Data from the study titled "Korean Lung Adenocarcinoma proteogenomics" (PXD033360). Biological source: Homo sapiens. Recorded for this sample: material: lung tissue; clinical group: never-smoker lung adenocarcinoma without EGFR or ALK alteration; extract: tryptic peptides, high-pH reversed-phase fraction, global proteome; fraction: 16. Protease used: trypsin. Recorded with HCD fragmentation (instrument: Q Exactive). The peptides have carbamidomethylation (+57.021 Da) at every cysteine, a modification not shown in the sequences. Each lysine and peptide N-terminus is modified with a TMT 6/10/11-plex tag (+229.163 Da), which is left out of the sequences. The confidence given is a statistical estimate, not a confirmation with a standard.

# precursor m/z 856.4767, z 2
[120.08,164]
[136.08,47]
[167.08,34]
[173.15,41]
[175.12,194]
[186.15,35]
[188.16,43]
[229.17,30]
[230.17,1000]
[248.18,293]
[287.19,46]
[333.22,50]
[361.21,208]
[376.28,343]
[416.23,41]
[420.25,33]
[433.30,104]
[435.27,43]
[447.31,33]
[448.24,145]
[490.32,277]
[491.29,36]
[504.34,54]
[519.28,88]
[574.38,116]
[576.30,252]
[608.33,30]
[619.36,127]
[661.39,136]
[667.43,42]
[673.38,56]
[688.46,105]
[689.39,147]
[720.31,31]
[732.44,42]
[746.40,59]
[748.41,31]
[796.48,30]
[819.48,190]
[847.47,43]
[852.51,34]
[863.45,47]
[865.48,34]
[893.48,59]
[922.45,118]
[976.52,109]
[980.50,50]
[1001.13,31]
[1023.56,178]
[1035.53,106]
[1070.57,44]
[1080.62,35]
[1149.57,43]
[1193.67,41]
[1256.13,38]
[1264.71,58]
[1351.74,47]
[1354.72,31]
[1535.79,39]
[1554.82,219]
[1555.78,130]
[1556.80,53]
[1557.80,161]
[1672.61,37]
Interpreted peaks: 376.28 y_1+ +K, 433.30 y_2+ +G, 490.32 y_3+ +G, 619.36 y_4+ +E, 732.44 y_5+ +L, 819.48 y_6+ +S, 1023.56 y_8+ +GF, 1193.67 y_10+ +GL, 1264.71 y_11+ +A, 1351.74 y_12+ +S, 361.21 b_1+ +M, 448.24 b_2+ +S, 519.28 b_3+ +A, 576.30 b_4+ +G, 689.39 b_5+ +L, 746.40 b_6+ +G, 893.48 b_7+ +F, 980.50 b_8+ +S, 333.22 a_1+, 420.25 a_2+, 491.29 a_3+, 661.39 a_5+, 865.48 a_7+, 847.47 parent-H2O++, 120.08 F immonium, 230.17 cleaved tag
Proposed sequence: MSAGLGFSLEGGK 0.99
Modifications: only the fixed ones
Formula: C70[13C]8H128N16[15N]2O22S
Cleavages seen: 12 of 12
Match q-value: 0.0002
Measured neutral mass: 1710.939 Da